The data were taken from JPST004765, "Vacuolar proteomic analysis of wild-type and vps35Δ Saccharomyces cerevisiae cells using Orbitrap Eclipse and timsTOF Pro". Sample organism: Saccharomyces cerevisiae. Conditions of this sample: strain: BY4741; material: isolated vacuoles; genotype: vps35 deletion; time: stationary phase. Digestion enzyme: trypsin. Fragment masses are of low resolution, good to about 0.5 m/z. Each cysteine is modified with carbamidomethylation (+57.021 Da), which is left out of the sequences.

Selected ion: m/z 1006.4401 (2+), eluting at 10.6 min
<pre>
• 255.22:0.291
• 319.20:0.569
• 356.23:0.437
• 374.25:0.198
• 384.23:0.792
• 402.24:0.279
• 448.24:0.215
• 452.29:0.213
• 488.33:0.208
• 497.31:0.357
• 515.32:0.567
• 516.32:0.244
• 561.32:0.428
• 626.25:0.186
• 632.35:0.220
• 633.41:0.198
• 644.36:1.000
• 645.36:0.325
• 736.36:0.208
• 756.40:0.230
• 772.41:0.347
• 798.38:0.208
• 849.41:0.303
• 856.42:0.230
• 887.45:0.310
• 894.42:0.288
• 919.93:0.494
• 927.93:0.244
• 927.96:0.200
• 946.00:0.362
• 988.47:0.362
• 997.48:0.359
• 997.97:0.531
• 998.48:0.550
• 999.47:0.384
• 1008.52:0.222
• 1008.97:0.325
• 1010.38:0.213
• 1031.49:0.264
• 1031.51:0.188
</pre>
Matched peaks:
y3+	319.20
a5+	374.25
b5-H2O+	384.23
b5+	402.24
y4+	448.24
b6-H2O+	497.31
b6+	515.32
b6+ 13C	516.32
y5+	561.32
b7-H2O+	626.25
b7+	644.36
b7+ 13C	645.36
b8+	772.41
b9+	887.45
y8+	894.42
precursor-H2O++	997.48
b11+	1031.49
Match: SAGSVIEQDGSSGM[+15.9949]EIEN[+0.9840]GK - 45%; something else - 55%
Observed mass: 2010.866 Da